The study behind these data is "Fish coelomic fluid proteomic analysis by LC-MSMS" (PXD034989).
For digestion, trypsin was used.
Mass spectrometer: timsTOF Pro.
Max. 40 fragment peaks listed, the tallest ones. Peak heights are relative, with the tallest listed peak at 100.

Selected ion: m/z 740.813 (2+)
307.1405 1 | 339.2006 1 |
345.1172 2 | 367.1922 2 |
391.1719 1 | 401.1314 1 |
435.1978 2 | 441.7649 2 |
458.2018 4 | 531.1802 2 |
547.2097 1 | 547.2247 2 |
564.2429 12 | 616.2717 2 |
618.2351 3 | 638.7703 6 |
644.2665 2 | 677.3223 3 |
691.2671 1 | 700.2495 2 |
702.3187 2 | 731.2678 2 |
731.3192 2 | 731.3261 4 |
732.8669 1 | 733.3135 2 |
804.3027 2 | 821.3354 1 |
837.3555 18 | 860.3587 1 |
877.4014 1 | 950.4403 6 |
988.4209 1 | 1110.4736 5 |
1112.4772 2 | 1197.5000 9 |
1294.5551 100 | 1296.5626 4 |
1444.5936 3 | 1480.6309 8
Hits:
- GEPSC[Carbamidomethyl]LC[Carbamidomethyl]IEQC[Carbamidomethyl]K, confident
Mods: carbamidomethylation on C5, carbamidomethylation on C7 and carbamidomethylation on C11; Calculated monoisotopic mass: 1479.6156 Da; Share of listed intensity explained: 80%; Cleavages seen: 9 of 11; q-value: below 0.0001
Fragment assignments: 307.1405 = y2; 435.1978 = y3; 564.2429 = y4; 677.3223 = y5; 837.3555 = y6; 950.4403 = y7; 1110.4736 = y8; 1197.5000 = y9; 1294.5551 = y10; 531.1802 = b5; 644.2665 = b6; 804.3027 = b7; 547.2247 = y4-17; 638.7703 = y10-18^2; 616.2717 = a6; 458.2018 = internal PSC[Carbamidomethyl]L; 618.2351 = internal PSC[Carbamidomethyl]LC[Carbamidomethyl]; 731.3192 = internal PSC[Carbamidomethyl]LC[Carbamidomethyl]I